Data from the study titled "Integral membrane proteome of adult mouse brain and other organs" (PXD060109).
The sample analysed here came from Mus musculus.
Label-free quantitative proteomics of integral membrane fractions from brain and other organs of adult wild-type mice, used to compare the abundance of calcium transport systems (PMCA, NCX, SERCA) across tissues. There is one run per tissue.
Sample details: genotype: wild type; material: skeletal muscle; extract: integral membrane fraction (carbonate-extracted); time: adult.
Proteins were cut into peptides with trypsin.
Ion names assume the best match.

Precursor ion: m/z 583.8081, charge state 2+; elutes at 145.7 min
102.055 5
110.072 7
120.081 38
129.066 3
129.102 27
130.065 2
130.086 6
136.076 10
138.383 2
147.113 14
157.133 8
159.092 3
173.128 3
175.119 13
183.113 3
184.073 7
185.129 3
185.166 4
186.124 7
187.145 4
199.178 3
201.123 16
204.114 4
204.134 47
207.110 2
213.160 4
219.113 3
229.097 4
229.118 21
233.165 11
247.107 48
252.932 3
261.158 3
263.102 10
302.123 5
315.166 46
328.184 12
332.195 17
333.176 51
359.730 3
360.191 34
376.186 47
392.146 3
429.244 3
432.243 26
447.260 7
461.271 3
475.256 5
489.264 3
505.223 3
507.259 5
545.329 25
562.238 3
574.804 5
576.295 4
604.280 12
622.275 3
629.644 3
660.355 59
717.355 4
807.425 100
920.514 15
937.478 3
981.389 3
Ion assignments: 807.425 y7 | 660.355 y6 | 333.176 y3 | 247.107 b2 | 204.134 y2 | 376.186 LFD internal | 315.166 y3-H2O | 120.081 imm. F | 360.191 b3 | 129.102 y1-H2O | 432.243 y4 | 545.329 y5 | 229.118 DL internal | 332.195 a3 | 201.123 DL-CO internal | 920.514 y8 | 147.113 y1 | 604.280 b5-H2O | 328.184 DLV internal | 233.165 LF-CO internal | 263.102 FD internal | 157.133 AL-CO internal | 186.124 y2-H2O | 130.086 y1-NH3 | 102.055 imm. E | 507.259 b4 | 574.804 prec-H2O++ | 475.256 FDLV internal | 229.097 b2-H2O | 213.160 LV internal | 185.166 LV-CO internal | 717.355 b6-H2O | 219.113 a2 | 185.129 AL internal | 261.158 LF internal
Putative peptide: [Formyl]-FALFDLVEGK (75%)
Measured neutral mass: 1165.602 Da